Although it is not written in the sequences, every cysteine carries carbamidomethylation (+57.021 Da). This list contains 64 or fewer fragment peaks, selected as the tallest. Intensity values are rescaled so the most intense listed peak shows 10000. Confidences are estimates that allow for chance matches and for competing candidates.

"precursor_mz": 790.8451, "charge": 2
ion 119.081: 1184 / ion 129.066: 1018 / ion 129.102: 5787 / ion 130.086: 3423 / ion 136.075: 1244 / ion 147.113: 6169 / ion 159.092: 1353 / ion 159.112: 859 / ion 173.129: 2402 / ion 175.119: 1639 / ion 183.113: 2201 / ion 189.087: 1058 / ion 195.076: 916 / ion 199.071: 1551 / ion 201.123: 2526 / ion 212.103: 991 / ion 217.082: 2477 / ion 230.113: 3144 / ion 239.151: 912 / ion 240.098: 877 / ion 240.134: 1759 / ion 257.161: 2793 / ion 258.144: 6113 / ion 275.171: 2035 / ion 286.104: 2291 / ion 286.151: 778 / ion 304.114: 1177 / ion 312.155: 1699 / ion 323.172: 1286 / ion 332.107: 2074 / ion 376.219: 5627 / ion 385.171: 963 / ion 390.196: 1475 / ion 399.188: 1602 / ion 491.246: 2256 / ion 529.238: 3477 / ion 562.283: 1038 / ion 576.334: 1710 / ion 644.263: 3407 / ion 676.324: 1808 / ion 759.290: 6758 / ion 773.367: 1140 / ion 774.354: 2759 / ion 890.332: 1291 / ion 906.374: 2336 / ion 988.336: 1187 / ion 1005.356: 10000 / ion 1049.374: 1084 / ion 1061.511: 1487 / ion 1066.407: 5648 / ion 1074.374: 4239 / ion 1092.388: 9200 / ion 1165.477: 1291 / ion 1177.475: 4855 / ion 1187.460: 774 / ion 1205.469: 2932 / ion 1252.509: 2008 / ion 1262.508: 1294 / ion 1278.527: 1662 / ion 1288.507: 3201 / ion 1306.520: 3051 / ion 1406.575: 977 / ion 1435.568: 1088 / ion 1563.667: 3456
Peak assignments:
147.11	y1+
275.17	y2+
376.22	y3+
576.33	y5+
286.15	b2+
529.24	b4+
644.26	b5+
759.29	b6+
890.33	b7+
1005.36	b8+
1092.39	b9+
1205.47	b10+
1306.52	b11+
129.10	y1-H2O+
130.09	y1-NH3+
257.16	y2-H2O+
258.14	y2-NH3+
1406.58	y12-H2O+
988.34	b8-NH3+
1074.37	b9-H2O+
1187.46	b10-H2O+
1288.51	b11-H2O+
1177.48	a10+
1278.53	a11+
173.13	int SI-CO
183.11	int SI-H2O
201.12	int SI
212.10	int TQ-H2O
230.11	int TQ
Peptide: REQDDDMDSITQK
P(correct): 99%
Lower-ranked matches: nothing close
Modifications: none
Molecular formula: C61H101N19O28S
Calculated monoisotopic mass: 1579.6784 Da
Explained intensity: 64%
Bonds covered: 10 of 12
Neutral mass: 1579.676 Da

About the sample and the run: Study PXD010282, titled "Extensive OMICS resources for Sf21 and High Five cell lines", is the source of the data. Species in the dataset: Spodoptera frugiperda and Trichoplusia ni. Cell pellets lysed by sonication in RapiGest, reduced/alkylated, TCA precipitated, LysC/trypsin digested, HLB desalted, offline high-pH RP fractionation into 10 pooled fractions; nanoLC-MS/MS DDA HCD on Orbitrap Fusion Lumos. Sample conditions: strain: Sf21; material: cells; extract: tryptic peptides, high pH reversed-phase prefractionated; method: MaxQuant Andromeda peak list, HCD FTMS. Digestion was done with trypsin. Multiply charged fragments may be listed at their singly charged m/z, since the data were charge-deconvoluted.